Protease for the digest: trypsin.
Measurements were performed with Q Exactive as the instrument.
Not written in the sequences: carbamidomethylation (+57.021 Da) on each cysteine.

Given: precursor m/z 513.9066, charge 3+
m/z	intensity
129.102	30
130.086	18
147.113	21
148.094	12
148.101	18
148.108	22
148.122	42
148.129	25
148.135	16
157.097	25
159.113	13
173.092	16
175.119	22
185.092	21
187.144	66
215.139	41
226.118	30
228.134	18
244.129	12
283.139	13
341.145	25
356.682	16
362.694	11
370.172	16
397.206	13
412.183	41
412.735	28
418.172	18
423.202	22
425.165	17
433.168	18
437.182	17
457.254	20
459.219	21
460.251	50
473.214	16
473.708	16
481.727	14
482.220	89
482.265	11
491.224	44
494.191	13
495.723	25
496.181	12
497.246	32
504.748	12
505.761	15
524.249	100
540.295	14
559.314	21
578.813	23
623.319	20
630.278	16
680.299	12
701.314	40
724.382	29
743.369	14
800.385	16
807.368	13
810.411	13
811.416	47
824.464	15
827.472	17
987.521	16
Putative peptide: SPNAASTSSNVTM(ox)TR (confidence 0.90)
Molecular formula: C59H102N20O26S; Theoretical neutral mass: 1538.6995 Da; Explained intensity: 19%; Order not fixed by the main ion series: S1-P2, N3-A4, A5-N10, M13-T14
Fragment assignments:
- 157.097: a2
- 175.119: y1
- 185.092: b2
- 370.172: b4
- 423.202: y3
- 460.251: y4-CH4SO
- 524.249: y4
- 623.319: y5
- 807.368: y7-NH3